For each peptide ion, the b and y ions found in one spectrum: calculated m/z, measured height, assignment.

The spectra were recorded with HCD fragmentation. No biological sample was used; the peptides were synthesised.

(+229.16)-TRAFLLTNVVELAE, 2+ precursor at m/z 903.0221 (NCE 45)
[
573.845  1.000 b8++
516.824  0.280 b7++
1146.683  0.200 b8
623.379  0.170 b9++
148.060  0.110 y1
219.098  0.090 y2
818.509  0.080 b5
931.593  0.060 b6
1032.640  0.050 b7
705.424  0.040 b4
487.319  0.030 b2
672.914  0.030 b10++
331.218  0.020 b1
558.356  0.020 b3
1245.752  0.020 b9
737.435  0.010 b11++
]

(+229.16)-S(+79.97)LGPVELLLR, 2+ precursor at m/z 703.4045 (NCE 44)
[
175.119  1.000 y1
514.371  0.380 y4
896.556  0.310 y8
397.169  0.180 b1
567.274  0.180 b3
1009.640  0.170 y9
288.203  0.140 y2
839.535  0.140 y7
643.414  0.110 y5
401.287  0.090 y3
892.438  0.080 b6
763.395  0.070 b5
742.482  0.040 y6
1005.522  0.040 b7
]

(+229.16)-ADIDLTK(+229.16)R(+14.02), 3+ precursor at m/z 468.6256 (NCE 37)
[
380.766  1.000 y4++
644.345  0.560 b4
416.234  0.390 b2
189.135  0.370 y1
494.821  0.220 y6++
529.318  0.110 b3
608.371  0.080 b7++
301.207  0.070 b1
552.335  0.060 y7++
757.429  0.040 b5
438.279  0.030 y5++
273.700  0.020 y2++
324.224  0.020 y3++
858.477  0.020 b6
]

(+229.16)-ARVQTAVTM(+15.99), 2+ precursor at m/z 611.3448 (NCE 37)
[
428.764  1.000 b6++
478.298  0.990 b7++
528.822  0.630 b8++
856.520  0.580 b6
166.053  0.550 y1
267.101  0.540 y2
955.589  0.520 b7
393.245  0.180 b5++
785.483  0.100 b5
1056.636  0.100 b8
342.721  0.070 b4++
684.435  0.060 b4
556.377  0.040 b3
301.207  0.020 b1
366.169  0.020 y3
]

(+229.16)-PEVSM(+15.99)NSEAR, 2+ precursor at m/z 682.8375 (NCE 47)
[
246.156  1.000 y2
175.119  0.990 y1
456.266  0.870 b2
555.334  0.400 b3
642.366  0.400 b4
576.274  0.150 y5
375.199  0.090 y3
462.231  0.090 y4
789.401  0.060 b5
]

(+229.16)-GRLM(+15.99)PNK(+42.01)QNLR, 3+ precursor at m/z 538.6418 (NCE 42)
[
175.119  1.000 y1
911.506  0.490 y7
700.410  0.310 y5
530.305  0.290 y4
222.150  0.280 b2++
402.246  0.280 y3
814.453  0.210 y6
456.257  0.170 y7++
542.810  0.110 b7++
288.203  0.090 y2
606.840  0.090 b8++
664.367  0.070 y10++
287.192  0.060 b1
663.861  0.060 b9++
443.293  0.050 b2
457.758  0.050 b6++
278.692  0.030 b3++
]

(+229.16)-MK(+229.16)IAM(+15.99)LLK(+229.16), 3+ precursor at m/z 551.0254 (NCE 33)
[
451.799  1.000 b4++
416.280  0.650 b3++
525.316  0.580 b5++
489.360  0.520 y2
376.276  0.510 y1
749.479  0.400 y4
359.738  0.370 b2++
581.858  0.360 b6++
602.444  0.320 y3
638.400  0.200 b7++
361.211  0.150 b1
645.933  0.120 y7++
820.516  0.100 y5
902.590  0.030 b4
]